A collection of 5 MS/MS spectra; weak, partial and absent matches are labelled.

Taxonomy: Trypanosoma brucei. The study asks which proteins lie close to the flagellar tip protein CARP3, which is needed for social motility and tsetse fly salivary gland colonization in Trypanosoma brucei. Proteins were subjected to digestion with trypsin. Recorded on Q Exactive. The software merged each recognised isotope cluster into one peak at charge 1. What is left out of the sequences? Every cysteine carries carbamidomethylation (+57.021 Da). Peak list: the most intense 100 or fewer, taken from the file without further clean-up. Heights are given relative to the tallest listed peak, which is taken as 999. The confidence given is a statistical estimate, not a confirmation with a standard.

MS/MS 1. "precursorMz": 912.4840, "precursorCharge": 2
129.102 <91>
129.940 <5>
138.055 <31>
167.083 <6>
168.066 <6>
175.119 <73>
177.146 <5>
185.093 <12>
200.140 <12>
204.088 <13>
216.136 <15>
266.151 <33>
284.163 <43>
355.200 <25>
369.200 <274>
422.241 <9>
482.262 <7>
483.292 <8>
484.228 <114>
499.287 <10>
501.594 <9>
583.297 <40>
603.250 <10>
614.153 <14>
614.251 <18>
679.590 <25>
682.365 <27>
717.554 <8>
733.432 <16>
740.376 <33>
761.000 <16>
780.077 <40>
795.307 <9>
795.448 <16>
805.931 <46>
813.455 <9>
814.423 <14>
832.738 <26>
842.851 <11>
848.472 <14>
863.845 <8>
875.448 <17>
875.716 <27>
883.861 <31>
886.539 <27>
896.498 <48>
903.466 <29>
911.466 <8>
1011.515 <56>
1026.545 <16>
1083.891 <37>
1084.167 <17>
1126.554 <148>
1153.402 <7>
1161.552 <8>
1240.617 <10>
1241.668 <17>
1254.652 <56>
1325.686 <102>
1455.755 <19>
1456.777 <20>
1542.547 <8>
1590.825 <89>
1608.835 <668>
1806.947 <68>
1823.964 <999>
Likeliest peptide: SKPSVAKDDTLVVN(+0.98)GHR
Match probability: 0.99
Error: -0.2 ppm
Intensity explained: 79%
Assigned peaks:
167.083: PS-H2O internal
175.119: y1
185.093: PS internal
200.140: AK internal
216.136: b2
266.151: PSV-H2O internal
284.163: PSV internal
355.200: PSVA internal
369.200: y3
482.262: b5-NH3
483.292: PSVAK internal
484.228: y4
499.287: b5
583.297: y5
682.365: y6
795.448: y7
813.455: b8
896.498: y8
903.466: p-H2O^2
1011.515: y9
1126.554: y10
1241.668: b12
1254.652: y11
1325.686: y12
1455.755: b14
1590.825: y15-H2O
1608.835: y15
1823.964: p

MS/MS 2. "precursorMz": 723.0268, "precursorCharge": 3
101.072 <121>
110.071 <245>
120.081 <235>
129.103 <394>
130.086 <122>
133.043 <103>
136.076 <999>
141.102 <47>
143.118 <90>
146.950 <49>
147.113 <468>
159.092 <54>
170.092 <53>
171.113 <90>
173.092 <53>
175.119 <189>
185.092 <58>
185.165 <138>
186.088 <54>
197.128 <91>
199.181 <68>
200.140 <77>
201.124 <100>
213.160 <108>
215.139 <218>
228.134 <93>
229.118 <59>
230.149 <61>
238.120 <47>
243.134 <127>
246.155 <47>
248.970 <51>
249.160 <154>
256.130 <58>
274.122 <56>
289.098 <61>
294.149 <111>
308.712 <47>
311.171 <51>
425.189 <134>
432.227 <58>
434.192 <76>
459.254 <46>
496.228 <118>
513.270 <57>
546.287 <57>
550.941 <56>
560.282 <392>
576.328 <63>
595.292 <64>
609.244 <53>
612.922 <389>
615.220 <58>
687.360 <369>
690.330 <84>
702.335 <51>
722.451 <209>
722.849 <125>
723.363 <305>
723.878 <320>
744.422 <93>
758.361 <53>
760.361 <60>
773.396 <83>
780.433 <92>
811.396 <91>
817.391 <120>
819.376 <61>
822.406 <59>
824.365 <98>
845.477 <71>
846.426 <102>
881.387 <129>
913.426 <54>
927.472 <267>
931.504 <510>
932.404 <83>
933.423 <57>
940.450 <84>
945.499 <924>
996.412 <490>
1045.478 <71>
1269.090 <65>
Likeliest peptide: ATITKDDTVLLN(+0.98)GGGDVAMM(+15.99)K
Match probability: 0.90
Error: +1.7 ppm
Intensity explained: 33%
Assigned peaks:
129.103: y1-H2O
130.086: y1-NH3
147.113: y1
173.092: b2
230.149: y2-CH4SO
249.160: b5-H2O^2
294.149: y2
425.189: y3
432.227: y4-CH4SO
496.228: y4
595.292: y5
760.361: y15-H2O^2
817.391: y9-CH4SO
824.365: y8
846.426: b8
881.387: y9
927.472: b9-H2O
945.499: b9
996.412: y10

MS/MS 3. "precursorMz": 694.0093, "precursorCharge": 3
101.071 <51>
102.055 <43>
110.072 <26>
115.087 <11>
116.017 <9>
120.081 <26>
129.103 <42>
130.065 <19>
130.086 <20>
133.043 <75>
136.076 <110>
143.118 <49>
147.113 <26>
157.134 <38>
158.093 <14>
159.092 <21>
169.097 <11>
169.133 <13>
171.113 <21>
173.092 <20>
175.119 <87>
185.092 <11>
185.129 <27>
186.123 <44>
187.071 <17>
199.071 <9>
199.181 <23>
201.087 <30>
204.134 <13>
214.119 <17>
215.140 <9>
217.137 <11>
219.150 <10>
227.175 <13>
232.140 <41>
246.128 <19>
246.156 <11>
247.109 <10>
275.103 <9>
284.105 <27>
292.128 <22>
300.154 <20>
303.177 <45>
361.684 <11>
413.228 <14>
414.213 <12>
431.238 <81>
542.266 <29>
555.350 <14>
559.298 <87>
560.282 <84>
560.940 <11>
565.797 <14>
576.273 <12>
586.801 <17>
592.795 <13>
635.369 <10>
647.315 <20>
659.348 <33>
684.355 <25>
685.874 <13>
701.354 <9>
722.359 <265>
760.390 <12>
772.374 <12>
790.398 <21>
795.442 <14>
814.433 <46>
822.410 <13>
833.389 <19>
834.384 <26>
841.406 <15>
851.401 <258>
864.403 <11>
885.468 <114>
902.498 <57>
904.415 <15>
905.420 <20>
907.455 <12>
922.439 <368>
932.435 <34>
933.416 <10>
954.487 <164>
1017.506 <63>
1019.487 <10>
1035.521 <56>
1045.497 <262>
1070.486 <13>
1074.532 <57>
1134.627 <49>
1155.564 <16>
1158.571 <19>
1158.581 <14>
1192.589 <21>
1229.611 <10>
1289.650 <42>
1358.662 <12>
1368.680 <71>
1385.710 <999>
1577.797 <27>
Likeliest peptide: IGELK(+14.02)SGDACIAEYQQAGR
Match probability: 0.75
Also possible: IGELKSGD(+14.02)ACIAEYQQAGR (0.10)
Too few site-determining ions to place the modification firmly.
Assigned peaks for the first candidate:
101.071: imm(Q)
102.055: imm(E)
133.043: imm(C(cam))
136.076: imm(Y)
143.118: a2
157.134: IA-CO internal
158.093: y1-NH3
171.113: b2
173.092: AE-CO internal
175.119: y1
185.129: IA internal
187.071: GE internal
201.087: AE internal
232.140: y2
292.128: YQ internal
300.154: b3
303.177: y3
361.684: y6^2
413.228: y4-H2O
414.213: y4-NH3
431.238: y4
542.266: y5-NH3
555.350: b5
559.298: y5
722.359: y6
814.433: b8
833.389: y7-H2O
834.384: y15^2
851.401: y7
885.468: b9
905.420: y8-NH3
922.439: y8
1017.506: y9-H2O
1035.521: y9
1045.497: b10
1158.581: b11
1229.611: b12
1358.662: b13

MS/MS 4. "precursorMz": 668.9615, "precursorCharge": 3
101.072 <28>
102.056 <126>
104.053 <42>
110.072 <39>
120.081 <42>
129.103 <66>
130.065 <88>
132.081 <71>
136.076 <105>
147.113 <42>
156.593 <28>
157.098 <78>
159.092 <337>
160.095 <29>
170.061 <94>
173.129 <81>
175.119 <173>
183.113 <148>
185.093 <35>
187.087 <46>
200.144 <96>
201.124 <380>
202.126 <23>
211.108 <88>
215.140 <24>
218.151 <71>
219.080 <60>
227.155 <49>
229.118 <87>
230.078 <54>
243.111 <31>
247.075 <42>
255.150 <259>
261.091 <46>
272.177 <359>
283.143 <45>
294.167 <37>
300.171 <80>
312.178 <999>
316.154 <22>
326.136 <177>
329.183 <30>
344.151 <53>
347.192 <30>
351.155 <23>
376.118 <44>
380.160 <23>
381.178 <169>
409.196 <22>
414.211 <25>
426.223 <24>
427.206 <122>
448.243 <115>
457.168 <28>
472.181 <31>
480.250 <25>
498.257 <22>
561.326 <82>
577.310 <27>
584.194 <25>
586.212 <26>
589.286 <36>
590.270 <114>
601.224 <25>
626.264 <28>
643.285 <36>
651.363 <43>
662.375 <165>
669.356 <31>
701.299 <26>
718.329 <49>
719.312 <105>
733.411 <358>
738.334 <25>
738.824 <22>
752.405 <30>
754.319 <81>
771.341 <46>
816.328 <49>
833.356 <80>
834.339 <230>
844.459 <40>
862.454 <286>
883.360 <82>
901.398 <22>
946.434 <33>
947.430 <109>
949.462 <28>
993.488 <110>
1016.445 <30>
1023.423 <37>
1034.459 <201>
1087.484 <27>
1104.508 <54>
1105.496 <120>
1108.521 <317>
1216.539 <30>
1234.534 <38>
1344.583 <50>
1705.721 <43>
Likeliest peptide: WLNDNQEASLDEYN(+0.98)HR
Match probability: 0.99
Error: +0.9 ppm
Intensity explained: 54%
Assigned peaks:
101.072: imm(Q)
102.056: imm(E)
110.072: imm(H)
136.076: imm(Y)
156.593: y2^2
159.092: imm(W)
160.095: imm(W) iso1
173.129: SL-CO internal
175.119: y1
183.113: SL-H2O internal
201.124: SL internal
202.126: SL internal iso1
229.118: LD internal
230.078: ND internal
243.111: NQ internal
272.177: a2
294.167: y2-H2O
300.171: b2
312.178: y2
316.154: SLD internal
351.155: y5-H2O^2
409.196: y3-H2O
414.211: b3
427.206: y3
472.181: NDNQ internal
590.270: y4
626.264: b5-NH3
643.285: b5
701.299: y5-H2O
719.312: y5
738.824: y12^2
754.319: b6-NH3
771.341: b6
816.328: y6-H2O
834.339: y6
883.360: b7-NH3
947.430: y7
1016.445: y8-H2O
1034.459: y8
1087.484: y9-H2O
1105.496: y9
1234.534: y10
1344.583: y11-H2O
1705.721: y14

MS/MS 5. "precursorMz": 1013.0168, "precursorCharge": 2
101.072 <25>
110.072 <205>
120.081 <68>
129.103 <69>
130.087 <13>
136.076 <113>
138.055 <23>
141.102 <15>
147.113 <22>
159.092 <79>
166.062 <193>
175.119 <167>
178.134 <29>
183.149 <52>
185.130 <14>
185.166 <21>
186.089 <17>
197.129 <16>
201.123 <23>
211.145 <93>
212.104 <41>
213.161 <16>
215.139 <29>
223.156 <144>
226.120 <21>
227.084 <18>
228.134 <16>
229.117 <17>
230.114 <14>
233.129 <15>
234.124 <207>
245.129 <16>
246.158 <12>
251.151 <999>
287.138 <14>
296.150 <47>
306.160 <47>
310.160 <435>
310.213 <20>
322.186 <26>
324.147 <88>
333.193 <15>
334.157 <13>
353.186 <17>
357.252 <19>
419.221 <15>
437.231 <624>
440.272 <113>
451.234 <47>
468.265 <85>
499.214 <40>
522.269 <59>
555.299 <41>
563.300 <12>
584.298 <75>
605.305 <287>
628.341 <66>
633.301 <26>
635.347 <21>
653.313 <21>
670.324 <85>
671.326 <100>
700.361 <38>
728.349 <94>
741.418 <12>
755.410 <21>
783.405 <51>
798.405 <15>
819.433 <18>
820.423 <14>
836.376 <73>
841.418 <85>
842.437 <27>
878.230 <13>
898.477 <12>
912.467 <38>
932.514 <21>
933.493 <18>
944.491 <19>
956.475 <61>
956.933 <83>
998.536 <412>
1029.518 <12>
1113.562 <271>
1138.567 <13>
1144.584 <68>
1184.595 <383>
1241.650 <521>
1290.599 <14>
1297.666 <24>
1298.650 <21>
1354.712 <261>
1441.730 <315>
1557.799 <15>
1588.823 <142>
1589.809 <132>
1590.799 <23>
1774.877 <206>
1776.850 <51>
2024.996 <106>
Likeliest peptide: LHWFSGIAN(+0.98)TVYIAFER
Match probability: 0.99
Error: +1.7 ppm
Intensity explained: 62%
Assigned peaks:
110.072: imm(H)
120.081: imm(F)
136.076: imm(Y)
159.092: imm(W)
175.119: y1
185.130: IA internal
201.123: TV internal
223.156: a2
251.151: b2
287.138: y2-NH3
296.150: HW-CO internal
306.160: WF-CO internal
324.147: HW internal
334.157: WF internal
419.221: b3-H2O
437.231: b3
451.234: y3
522.269: y4
584.298: b4
605.305: b11-H2O^2
635.347: y5
653.313: b5-H2O
671.326: b5
700.361: a6
728.349: b6
798.405: y6
912.467: b8
956.475: y16^2
998.536: y8
1113.562: y9
1184.595: y10
1297.666: y11
1354.712: y12
1441.730: y13
1557.799: b14-NH3
1588.823: y14
1774.877: y15